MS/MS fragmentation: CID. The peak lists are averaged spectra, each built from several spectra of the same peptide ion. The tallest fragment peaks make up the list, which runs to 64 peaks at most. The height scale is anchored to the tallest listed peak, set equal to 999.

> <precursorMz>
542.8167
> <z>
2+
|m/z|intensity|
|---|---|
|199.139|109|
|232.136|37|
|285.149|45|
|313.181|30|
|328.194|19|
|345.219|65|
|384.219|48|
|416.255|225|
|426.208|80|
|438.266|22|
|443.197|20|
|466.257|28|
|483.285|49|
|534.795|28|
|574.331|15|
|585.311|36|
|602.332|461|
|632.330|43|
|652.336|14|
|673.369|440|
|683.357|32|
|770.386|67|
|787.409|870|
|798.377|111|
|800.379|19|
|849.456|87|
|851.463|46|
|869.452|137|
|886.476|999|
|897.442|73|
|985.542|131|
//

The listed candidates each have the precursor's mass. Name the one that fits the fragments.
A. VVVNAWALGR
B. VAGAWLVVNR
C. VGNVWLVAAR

A

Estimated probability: 99%
Peak annotations:
199.139: b2
232.136: y2
285.149: internal VNA
313.181: internal VVN
328.194: y3-NH3
345.219: y3
384.219: internal VVNA
416.255: y4
443.197: internal NAWA
466.257: b5-NH3
483.285: b5
602.332: y5
652.336: b6-NH3
673.369: y6
770.386: y7-NH3
787.409: y7
869.452: y8-NH3
886.476: y8
985.542: y9